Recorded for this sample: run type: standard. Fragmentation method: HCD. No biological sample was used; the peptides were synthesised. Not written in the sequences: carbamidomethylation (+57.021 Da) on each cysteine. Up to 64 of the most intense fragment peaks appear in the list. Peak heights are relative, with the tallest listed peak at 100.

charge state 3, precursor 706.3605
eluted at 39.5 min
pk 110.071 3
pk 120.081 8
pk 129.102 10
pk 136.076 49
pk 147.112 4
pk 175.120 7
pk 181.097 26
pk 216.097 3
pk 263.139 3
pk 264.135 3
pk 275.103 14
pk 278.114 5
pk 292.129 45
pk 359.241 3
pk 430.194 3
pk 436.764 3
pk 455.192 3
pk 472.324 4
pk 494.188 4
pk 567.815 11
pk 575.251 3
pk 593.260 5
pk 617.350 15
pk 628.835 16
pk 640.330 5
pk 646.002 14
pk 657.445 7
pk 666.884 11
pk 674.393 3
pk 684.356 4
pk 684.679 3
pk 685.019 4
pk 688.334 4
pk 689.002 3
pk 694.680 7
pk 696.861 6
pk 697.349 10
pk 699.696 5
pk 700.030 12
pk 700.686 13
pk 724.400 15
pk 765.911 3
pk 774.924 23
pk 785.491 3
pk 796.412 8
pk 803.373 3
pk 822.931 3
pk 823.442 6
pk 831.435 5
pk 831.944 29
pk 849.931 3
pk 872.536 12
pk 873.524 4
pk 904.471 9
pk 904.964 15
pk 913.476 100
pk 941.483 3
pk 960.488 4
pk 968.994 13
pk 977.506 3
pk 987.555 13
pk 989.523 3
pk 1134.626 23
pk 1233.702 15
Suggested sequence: YQYNTDVVFDSQGKLLAR
Probability: 99%
Mods: none
Formula: C95H145N25O30
Share of listed intensity explained: 73%
Fragment matches: 175.120 y1; 359.241 y3; 472.324 y4; 657.445 y6; 785.491 y7; 872.536 y8; 436.764 y8^2; 987.555 y9; 1134.626 y10; 567.815 y10^2; 1233.702 y11; 617.350 y11^2; 666.884 y12^2; 724.400 y13^2; 774.924 y14^2; 831.944 y15^2; 913.476 y16^2; 977.506 y17^2; 292.129 b2; 455.192 b3; 765.911 y14-H2O^2; 822.931 y15-H2O^2; 823.442 y15-NH3^2; 904.471 y16-H2O^2; 904.964 y16-NH3^2; 968.994 y17-NH3^2; 275.103 b2-NH3; 264.135 a2; 700.686 prec-NH3^3; 216.097 int. NT; 278.114 int. YN; 430.194 int. NTDV; 494.188 int. YNTD; 120.081 F immonium; 136.076 Y immonium